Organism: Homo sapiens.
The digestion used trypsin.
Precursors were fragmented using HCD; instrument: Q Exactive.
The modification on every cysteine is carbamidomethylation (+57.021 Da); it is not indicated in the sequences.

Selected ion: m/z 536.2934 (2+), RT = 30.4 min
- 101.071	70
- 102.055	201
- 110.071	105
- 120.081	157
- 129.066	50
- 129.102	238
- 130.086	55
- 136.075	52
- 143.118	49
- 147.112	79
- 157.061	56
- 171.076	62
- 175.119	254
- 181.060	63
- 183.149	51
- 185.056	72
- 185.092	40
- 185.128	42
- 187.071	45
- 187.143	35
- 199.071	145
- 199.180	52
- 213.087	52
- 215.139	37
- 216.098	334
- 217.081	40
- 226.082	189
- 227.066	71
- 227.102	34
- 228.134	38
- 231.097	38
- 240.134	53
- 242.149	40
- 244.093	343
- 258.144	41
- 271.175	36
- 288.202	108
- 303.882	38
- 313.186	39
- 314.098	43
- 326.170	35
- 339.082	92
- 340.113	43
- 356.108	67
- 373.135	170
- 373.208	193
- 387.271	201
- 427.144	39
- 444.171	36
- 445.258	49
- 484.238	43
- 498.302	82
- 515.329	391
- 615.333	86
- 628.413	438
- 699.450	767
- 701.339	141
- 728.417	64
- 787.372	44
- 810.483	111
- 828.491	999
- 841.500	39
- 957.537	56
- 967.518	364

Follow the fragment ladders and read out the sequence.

The precursor ion (m/z 536.2934, charge 2+) has a neutral mass of 1070.572 Da.

y series read C-terminus first; origin at water plus a proton (19.018):
y1 175.119: +156.101 = R
y2 288.202: +113.083 = L/I
y3 387.271: +99.069 = V
y4 515.329: +128.058 = Q
y5 628.413: +113.084 = L/I
y6 699.450: +71.037 = A
y7 828.491: +129.041 = E
y8 957.537: +129.046 = E
From the last y ion to the whole peptide (MH+): 114.04 = N

Reading the b ions from the N-terminus, with a proton (1.007) as the start:
b2 244.093: +243.086 = a gap (could be D + Q, or E + N, or G + W, in either order)
b3 373.135: +129.042 = E
b4 444.171: +71.036 = A

The matched peptide is NEEALQVLR, calculated mass 1070.572 Da. The steps do not tell L from I, so the letters chosen there are not shown by the ladders.

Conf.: 99%
Peak annotations: y1 175.119 | y2 288.202 | y3 387.271 | y4 515.329 | y5 628.413 | y6 699.450 | y7 828.491 | y8 957.537 | b2 244.093 | b3 373.135 | b4 444.171 | y2-17 271.175 | y4-17 498.302 | y7-18 810.483 | b2-18 226.082 | b2-17 227.066 | b3-17 356.108 | b4-17 427.144 | a2 216.098 | int. AL 185.128 | int. QV 228.134 | int. LQ 242.149 | int. ALQ 313.186 | Imm-Q 101.071 | Imm-E 102.055